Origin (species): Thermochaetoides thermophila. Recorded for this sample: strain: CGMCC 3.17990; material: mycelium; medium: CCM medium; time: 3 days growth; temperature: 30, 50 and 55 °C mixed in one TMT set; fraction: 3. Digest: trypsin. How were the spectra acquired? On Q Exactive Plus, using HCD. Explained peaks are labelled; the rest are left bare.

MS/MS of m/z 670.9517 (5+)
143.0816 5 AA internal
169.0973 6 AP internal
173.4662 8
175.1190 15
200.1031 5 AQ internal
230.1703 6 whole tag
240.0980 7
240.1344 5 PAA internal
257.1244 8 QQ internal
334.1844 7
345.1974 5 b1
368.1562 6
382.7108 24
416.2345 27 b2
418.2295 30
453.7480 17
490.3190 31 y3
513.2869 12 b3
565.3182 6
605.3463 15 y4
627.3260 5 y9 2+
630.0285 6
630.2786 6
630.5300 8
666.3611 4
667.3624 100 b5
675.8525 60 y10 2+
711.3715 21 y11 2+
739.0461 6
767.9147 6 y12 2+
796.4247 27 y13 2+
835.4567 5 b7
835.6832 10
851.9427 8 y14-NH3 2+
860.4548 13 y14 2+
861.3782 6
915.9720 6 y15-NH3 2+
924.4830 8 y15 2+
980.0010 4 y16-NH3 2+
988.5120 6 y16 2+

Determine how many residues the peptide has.
It has 29 residues.

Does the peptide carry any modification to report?
Yes, the following: a TMT 6/10/11-plex tag on the N-terminus, deamidation on N26 and a TMT 6/10/11-plex tag on K29.

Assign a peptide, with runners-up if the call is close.
[TMT6plex]-DAPPGPAAAAAQQQQQGLAPPREEHN[Deamidated]GGK[TMT6plex]
Estimated confidence: 99%
Alternatives: none in contention

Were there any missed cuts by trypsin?
Missed cleavages: 1; C-terminal to R22.

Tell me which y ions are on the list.
y3, y4, y9, y10, y11, y12, y13, y14, y15 and y16.

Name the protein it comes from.
Calcium/calmodulin dependent protein kinase-like protein (CTHT_0016150, G0S266, Chaetomium thermophilum), residues 345 to 373.

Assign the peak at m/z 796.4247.
Ion y13 2+ is the peak at m/z 796.4247: the last 13 residues (GLAPPREEHNGGK), charge 2+.